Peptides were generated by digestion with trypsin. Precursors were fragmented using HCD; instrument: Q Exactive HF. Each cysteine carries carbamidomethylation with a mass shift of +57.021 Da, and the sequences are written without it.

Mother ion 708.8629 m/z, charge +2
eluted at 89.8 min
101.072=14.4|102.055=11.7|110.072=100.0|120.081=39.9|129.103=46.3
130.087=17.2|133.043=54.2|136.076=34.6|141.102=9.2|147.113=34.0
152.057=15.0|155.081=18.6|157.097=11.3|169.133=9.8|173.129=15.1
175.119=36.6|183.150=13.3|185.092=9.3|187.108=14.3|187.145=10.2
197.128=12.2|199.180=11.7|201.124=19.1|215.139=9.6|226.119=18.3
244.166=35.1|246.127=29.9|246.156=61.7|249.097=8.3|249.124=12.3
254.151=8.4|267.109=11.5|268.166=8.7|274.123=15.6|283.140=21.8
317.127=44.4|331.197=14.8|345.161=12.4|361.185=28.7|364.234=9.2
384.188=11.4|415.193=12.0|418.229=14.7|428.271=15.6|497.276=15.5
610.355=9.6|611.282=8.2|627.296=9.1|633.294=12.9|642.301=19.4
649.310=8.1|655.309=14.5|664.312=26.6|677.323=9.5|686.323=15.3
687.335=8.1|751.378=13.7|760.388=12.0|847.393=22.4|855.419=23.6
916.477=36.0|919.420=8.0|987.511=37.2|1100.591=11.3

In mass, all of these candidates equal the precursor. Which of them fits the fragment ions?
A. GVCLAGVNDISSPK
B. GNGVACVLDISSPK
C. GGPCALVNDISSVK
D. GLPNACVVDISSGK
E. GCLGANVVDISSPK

Selected: A, GVCLAGVNDISSPK.

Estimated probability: 99%
Fragment matches: [(129.103, "a2"), (130.087, "y1-NH3"), (133.043, "imm(C(cam))"), (147.113, "y1"), (157.097, "b2"), (244.166, "y2"), (317.127, "b3"), (331.197, "y3"), (345.161, "CLA internal"), (418.229, "y4"), (760.388, "y7"), (916.477, "y9"), (987.511, "y10"), (1100.591, "y11")]